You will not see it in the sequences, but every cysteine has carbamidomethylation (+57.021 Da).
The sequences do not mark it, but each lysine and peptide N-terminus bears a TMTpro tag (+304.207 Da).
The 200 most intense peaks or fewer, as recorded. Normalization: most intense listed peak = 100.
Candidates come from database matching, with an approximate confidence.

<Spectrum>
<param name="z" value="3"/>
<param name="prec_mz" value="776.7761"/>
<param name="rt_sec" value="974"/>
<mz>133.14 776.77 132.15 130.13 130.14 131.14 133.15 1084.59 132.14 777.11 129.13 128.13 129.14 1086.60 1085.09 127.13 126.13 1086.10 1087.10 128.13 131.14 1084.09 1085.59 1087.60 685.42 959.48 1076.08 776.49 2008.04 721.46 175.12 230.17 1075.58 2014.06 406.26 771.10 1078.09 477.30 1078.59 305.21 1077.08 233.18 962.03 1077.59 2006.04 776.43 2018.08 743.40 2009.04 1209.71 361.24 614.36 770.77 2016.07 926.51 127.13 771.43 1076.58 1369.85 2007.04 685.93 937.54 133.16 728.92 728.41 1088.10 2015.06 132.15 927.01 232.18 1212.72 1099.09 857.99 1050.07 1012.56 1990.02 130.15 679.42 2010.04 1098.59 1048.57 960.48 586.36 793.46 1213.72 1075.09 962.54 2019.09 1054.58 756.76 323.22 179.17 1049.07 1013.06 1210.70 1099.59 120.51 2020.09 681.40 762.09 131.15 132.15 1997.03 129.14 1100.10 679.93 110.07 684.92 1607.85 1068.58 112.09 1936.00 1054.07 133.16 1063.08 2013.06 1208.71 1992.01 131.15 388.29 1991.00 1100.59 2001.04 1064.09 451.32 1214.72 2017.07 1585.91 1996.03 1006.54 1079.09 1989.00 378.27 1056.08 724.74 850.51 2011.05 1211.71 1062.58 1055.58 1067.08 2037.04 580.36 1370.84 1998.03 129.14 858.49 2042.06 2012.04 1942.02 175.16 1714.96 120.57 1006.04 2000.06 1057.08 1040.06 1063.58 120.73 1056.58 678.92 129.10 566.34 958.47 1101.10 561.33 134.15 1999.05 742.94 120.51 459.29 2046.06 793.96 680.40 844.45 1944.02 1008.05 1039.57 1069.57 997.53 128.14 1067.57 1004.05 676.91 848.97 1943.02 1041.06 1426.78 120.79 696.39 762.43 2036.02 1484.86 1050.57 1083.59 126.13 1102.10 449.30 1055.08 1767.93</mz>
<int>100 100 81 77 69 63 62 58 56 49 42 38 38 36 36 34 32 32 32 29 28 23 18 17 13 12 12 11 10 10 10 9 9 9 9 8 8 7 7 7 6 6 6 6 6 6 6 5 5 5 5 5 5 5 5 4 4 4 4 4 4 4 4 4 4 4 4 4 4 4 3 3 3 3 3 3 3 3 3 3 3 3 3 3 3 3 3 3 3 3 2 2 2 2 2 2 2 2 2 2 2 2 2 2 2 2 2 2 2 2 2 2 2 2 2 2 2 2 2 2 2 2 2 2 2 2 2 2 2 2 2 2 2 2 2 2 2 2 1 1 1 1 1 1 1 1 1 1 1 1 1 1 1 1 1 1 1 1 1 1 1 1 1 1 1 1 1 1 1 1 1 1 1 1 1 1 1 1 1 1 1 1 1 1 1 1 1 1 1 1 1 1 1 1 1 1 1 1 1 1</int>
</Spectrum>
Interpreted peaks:
m/z 110.07: imm(H)
m/z 112.09: imm(R-NH3)
m/z 126.13: reporter
m/z 126.13: reporter
m/z 127.13: reporter
m/z 127.13: reporter
m/z 128.13: reporter
m/z 128.13: reporter
m/z 128.14: reporter
m/z 129.13: reporter
m/z 129.14: reporter
m/z 129.14: reporter
m/z 129.14: reporter
m/z 130.13: reporter
m/z 130.14: reporter
m/z 130.15: reporter
m/z 131.14: reporter
m/z 131.14: reporter
m/z 131.15: reporter
m/z 131.15: reporter
m/z 132.14: reporter
m/z 132.15: reporter
m/z 132.15: reporter
m/z 132.15: reporter
m/z 133.14: reporter
m/z 133.15: reporter
m/z 133.16: reporter
m/z 134.15: reporter
m/z 175.12: y1+
m/z 305.21: intact tag
m/z 361.24: y4++
m/z 378.27: a1+
m/z 406.26: b1+
m/z 449.30: a2+
m/z 459.29: b2-H2O+
m/z 477.30: b2+
m/z 586.36: a3+
m/z 614.36: b3+
m/z 676.91: y7-NH3++
m/z 685.42: y7++
m/z 685.93: y7++ isotope
m/z 696.39: b7++
m/z 721.46: y4+
m/z 742.94: y8++
m/z 743.40: b4+
m/z 770.77: precursor-H2O+++
m/z 771.10: precursor-NH3+++
m/z 771.43: precursor-NH3+++ isotope
m/z 776.77: precursor+++
m/z 777.11: precursor+++ isotope
m/z 793.46: y9++
m/z 793.96: y9++ isotope
m/z 844.45: b5+
m/z 848.97: y10-H2O++
m/z 850.51: y5+
m/z 857.99: y10++
m/z 858.49: y10++ isotope
m/z 926.51: y11++
m/z 927.01: y11++ isotope
m/z 937.54: y6+
m/z 959.48: b6+
m/z 960.48: b6+ isotope
m/z 962.03: y12++
m/z 962.54: y12++ isotope
m/z 1369.85: y7+
m/z 1370.84: y7+ isotope
m/z 1484.86: y8+
m/z 1585.91: y9+
m/z 1607.85: b9+
m/z 1714.96: y10+
Sequence: TAHETDKSEGGKR, probability 99%
Mods: only the fixed ones; Chemical formula: C80[13C]21H169N23[15N]6O32; Calculated monoisotopic mass: 2327.3015 Da; Precursor error: +2.1 ppm; Explained intensity: 65%; Protein: Chromobox protein homolog 1 (CBX1, P83916); Location: 73-85; Protein's organism: Homo sapiens; Observed mass: 2327.306 Da; Residues the ladder does not order: G10-K12

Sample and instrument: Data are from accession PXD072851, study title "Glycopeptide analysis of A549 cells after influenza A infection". Experimental condition: organism: Homo sapiens; influenza A virus; strain: A549; material: cells; fraction: F14. Enzymatic digestion was performed using trypsin. Fragmentation was carried out by HCD.